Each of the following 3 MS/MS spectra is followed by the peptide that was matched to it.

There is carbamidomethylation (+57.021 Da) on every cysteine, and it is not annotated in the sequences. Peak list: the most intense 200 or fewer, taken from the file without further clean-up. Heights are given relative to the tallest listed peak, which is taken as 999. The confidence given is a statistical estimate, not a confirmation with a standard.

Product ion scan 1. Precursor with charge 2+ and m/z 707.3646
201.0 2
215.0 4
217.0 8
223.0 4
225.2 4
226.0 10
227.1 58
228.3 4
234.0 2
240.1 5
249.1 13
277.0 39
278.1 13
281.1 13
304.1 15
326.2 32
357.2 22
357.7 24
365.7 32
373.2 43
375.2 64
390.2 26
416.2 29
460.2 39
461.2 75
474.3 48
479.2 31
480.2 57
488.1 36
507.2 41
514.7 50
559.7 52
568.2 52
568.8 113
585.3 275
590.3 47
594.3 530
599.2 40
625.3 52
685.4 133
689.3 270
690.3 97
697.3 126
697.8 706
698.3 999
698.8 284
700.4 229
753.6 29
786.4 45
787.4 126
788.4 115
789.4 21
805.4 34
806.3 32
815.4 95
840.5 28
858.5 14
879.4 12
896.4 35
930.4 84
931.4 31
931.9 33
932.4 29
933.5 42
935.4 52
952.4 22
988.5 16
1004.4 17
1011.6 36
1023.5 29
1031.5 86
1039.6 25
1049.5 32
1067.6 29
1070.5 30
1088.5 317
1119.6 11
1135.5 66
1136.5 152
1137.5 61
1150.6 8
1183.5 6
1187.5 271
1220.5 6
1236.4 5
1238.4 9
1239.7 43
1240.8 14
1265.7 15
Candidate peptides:
1. IIVGTDDPEVAER (confident)
Matched intensity: 49%; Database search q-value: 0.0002; Residues the ladder does not order: P8-E9
Assignments: 304.1 [y2 +ER] | 375.2 [y3 +A] | 474.3 [y4 +V] | 700.4 [y6 +PE] | 815.4 [y7 +D] | 930.4 [y8 +D] | 1031.5 [y9 +T] | 1088.5 [y10 +G] | 1187.5 [y11 +V] | 594.3 [y11²⁺] | 227.1 [b2 +II] | 326.2 [b3 +V] | 599.2 [b6 +GTD] | 1039.6 [b10] | 1239.7 [b12 +AE] | 357.2 [y3-H2O] | 1070.5 [y10-H2O] | 697.3 [b7-NH3] | 1011.6 [a10] | 585.3 [y5-H2O or y11-H2O²⁺] | 698.3 [precursor-H2O²⁺] | 931.4 [y8 M+1] | 1240.8 [b12 M+1]

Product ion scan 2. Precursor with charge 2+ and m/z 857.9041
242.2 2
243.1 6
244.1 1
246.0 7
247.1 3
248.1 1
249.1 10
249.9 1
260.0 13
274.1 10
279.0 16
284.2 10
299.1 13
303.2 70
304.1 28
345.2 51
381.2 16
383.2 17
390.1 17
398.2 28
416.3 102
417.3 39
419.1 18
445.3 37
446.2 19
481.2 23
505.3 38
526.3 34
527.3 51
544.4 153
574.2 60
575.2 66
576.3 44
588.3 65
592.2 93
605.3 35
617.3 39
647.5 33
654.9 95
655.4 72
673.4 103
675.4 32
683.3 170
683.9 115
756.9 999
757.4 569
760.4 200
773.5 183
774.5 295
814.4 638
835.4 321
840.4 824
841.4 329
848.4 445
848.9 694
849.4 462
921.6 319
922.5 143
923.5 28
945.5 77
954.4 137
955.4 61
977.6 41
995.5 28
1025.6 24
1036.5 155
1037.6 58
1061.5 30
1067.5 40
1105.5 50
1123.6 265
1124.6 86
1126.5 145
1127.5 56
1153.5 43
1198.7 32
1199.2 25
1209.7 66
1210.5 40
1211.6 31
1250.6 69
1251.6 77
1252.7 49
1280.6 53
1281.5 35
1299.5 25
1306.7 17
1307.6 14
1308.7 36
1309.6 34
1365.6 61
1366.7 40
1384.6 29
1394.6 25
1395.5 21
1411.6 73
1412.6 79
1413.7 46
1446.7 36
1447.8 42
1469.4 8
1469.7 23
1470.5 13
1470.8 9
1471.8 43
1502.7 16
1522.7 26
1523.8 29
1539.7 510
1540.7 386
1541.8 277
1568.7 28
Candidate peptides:
1. SDFGGQSDFTEQIRK (confident)
Matched intensity: 44%; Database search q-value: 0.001; Residues the ladder does not order: none
Assignments: 303.2 [y2 +RK] | 416.3 [y3 +I] | 544.4 [y4 +Q] | 673.4 [y5 +E] | 774.5 [y6 +T] | 921.6 [y7 +F] | 1036.5 [y8 +D] | 1123.6 [y9 +S] | 1251.6 [y10 +Q] | 1308.7 [y11 +G] | 654.9 [y11²⁺] | 1365.6 [y12 +G] | 683.3 [y12²⁺] | 756.9 [y13²⁺ +F] | 814.4 [y14²⁺ +D] | 592.2 [b6] | 1299.5 [b12] | 1412.6 [b13 +I] | 1568.7 [b14 +R] | 398.2 [y3-H2O] | 526.3 [y4-H2O] | 527.3 [y4-NH3] | 1105.5 [y9-H2O] | 574.2 [b6-H2O] | 575.2 [b6-NH3] | 1153.5 [b11-H2O] | 1394.6 [b13-H2O] | 1384.6 [a13] | 848.9 [precursor-H2O²⁺] | 417.3 [y3 M+1] | 922.5 [y7 M+1] | 1037.6 [y8 M+1] | 1124.6 [y9 M+1] | 1252.7 [y10 M+1] | 1309.6 [y11 M+1] | 1366.7 [y12 M+1] | 1413.7 [b13 M+1]

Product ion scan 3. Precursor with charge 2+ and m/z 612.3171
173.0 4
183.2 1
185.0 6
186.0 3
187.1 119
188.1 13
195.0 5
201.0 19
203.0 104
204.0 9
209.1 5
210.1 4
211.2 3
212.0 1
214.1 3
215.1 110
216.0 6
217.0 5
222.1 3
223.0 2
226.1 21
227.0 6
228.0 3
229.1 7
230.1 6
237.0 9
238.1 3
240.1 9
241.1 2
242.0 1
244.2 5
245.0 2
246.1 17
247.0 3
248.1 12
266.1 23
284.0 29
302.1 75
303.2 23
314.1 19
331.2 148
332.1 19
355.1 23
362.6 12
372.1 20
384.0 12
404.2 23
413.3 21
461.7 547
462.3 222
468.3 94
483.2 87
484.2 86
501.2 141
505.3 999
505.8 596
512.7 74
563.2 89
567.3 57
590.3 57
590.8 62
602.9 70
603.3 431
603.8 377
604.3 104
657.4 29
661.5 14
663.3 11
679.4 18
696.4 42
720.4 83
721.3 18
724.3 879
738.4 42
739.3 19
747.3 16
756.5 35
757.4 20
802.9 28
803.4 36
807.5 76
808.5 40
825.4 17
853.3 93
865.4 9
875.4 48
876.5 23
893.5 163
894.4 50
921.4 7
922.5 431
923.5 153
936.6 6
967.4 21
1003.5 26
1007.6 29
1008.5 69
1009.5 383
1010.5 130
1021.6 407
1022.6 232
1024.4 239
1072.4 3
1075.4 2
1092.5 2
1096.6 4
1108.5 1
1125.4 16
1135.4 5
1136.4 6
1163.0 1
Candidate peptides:
1. TLSPEEVHKPS (confident)
Matched intensity: 56%; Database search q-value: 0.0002; From protein: BolA family transcriptional regulator (BAE27_07805, A0A1E7YMR4); Species: Acidithiobacillus caldus; Residues the ladder does not order: T1-L2, P10-S11
Assignments: 203.0 [y2 +PS] | 331.2 [y3 +K] | 468.3 [y4 +H] | 567.3 [y5 +V] | 696.4 [y6 +E] | 413.3 [y7²⁺ +E] | 922.5 [y8 +P] | 461.7 [y8²⁺] | 1009.5 [y9 +S] | 505.3 [y9²⁺] | 215.1 [b2 +TL] | 302.1 [b3 +S] | 657.4 [b6 +PEE] | 756.5 [b7 +V] | 893.5 [b8 +H] | 1021.6 [b9 +K] | 807.5 [y7-H2O] | 404.2 [y7-H2O²⁺] | 738.4 [b7-H2O] | 875.4 [b8-H2O] | 1003.5 [b9-H2O] | 187.1 [a2] | 603.3 [precursor-H2O²⁺] | 739.3 [b7-H2O M+1] | 757.4 [b7 M+1] | 876.5 [b8-H2O M+1] | 894.4 [b8 M+1] | 923.5 [y8 M+1] | 1010.5 [y9 M+1] | 1022.6 [b9 M+1]

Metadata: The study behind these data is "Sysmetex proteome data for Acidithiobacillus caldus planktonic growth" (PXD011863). Organism of origin: Acidithiobacillus caldus. The proteins were cleaved with trypsin. Spectrometer: LTQ Orbitrap Elite. Fragment m/z values are accurate only to about 0.5.